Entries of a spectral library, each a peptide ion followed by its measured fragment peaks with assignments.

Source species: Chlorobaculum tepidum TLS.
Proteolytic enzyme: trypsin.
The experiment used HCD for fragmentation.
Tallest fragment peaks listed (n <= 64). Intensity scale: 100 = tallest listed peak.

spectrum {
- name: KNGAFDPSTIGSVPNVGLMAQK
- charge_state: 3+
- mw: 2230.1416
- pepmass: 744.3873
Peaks
1) pk 186.087 6
2) pk 186.124 24
3) pk 187.144 6
4) pk 197.128 7
5) pk 212.103 42
6) pk 214.119 28
7) pk 215.139 8
8) pk 226.118 12 b(2)-17
9) pk 227.175 6
10) pk 229.118 6
11) pk 240.134 14
12) pk 258.145 10 y(2)-17
13) pk 268.129 6
14) pk 283.140 6 b(3)-17
15) pk 288.203 85
16) pk 305.182 8
17) pk 311.172 14 int(VPN)
18) pk 325.187 9
19) pk 327.203 41
20) pk 339.203 8
21) pk 346.208 8 y(3)
22) pk 368.193 8 int(PNVG)
23) pk 397.256 7
24) pk 420.209 9
25) pk 440.214 23
26) pk 440.287 13
27) pk 441.709 8
28) pk 450.712 5 b(9)-18^2
29) pk 453.282 6
30) pk 457.258 6
31) pk 464.214 14
32) pk 477.248 15 y(4)
33) pk 479.263 20 y(9)^2
34) pk 481.277 8 int(PNVGL)
35) pk 485.250 17
36) pk 511.250 10
37) pk 516.314 38
38) pk 533.293 8
39) pk 570.338 7
40) pk 598.335 12
41) pk 612.318 6 int(PNVGLM)
42) pk 633.299 37 b(6)
43) pk 647.352 26 y(6)
44) pk 726.375 8
45) pk 746.422 15 y(7)
46) pk 764.405 6
47) pk 799.372 8 b(8)-18
48) pk 817.381 6 b(8)
49) pk 821.426 31
50) pk 860.464 10 y(8)
51) pk 892.464 15
52) pk 900.420 23 b(9)-18
53) pk 918.431 26 b(9)
54) pk 949.483 87
55) pk 957.518 100 y(9)
56) pk 1031.513 6 b(10)
57) pk 1048.552 50
58) pk 1061.497 7
59) pk 1132.532 8
60) pk 1157.557 18 b(12)-18
61) pk 1161.636 30
62) pk 1175.565 11 b(12)
63) pk 1200.640 10 y(12)
64) pk 1274.738 5
}
Confidence: high, 99%

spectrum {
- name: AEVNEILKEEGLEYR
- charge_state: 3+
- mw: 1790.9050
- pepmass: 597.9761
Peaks
1) pk 183.113 7
2) pk 185.129 5
3) pk 185.165 11
4) pk 187.144 8
5) pk 199.181 6
6) pk 201.087 91 b(2)
7) pk 201.123 7
8) pk 213.087 5
9) pk 213.160 7
10) pk 214.119 23 int(VN)
11) pk 215.139 15 int(EI-28)
12) pk 216.098 11 int(NE-28)
13) pk 226.082 9 int(NE-18)
14) pk 242.151 5
15) pk 242.186 13 int(LK)
16) pk 243.134 11 int(EI)
17) pk 244.093 43 int(NE)
18) pk 244.166 7
19) pk 270.145 6
20) pk 284.125 9
21) pk 298.140 5
22) pk 300.156 7 b(3)
23) pk 315.130 12
24) pk 321.156 8 y(2)-17
25) pk 325.151 5 int(EVN-18)
26) pk 326.134 6
27) pk 338.182 46 y(2)
28) pk 343.161 39 int(EVN)
29) pk 357.177 28 int(NEI)
30) pk 412.182 5
31) pk 454.195 6
32) pk 456.246 12 int(VNEI)
33) pk 458.733 5
34) pk 459.267 17
35) pk 467.224 13 y(3)
36) pk 490.731 24
37) pk 504.290 7
38) pk 512.259 18 y(8)^2
39) pk 530.305 26
40) pk 568.801 12 y(9)^2
41) pk 580.308 10 y(4)
42) pk 625.342 11 y(10)^2
43) pk 625.843 12 y(10)^2 isotope
44) pk 637.330 45 y(5)
45) pk 643.386 9
46) pk 680.859 7 y(11)-18^2
47) pk 689.863 15 y(11)^2
48) pk 727.397 7
49) pk 738.373 8 y(12)-17^2
50) pk 746.885 36 y(12)^2
51) pk 766.372 39 y(6)
52) pk 787.910 9 y(13)-17^2
53) pk 796.419 36 y(13)^2
54) pk 860.939 7 y(14)^2
55) pk 877.401 9 y(7)-18
56) pk 883.400 5
57) pk 895.414 100 y(7)
58) pk 916.455 6
59) pk 961.455 5
60) pk 980.448 6
61) pk 1023.508 67 y(8)
62) pk 1136.592 62 y(9)
63) pk 1146.575 5
64) pk 1249.671 13 y(10)
}
Confidence: high, 99%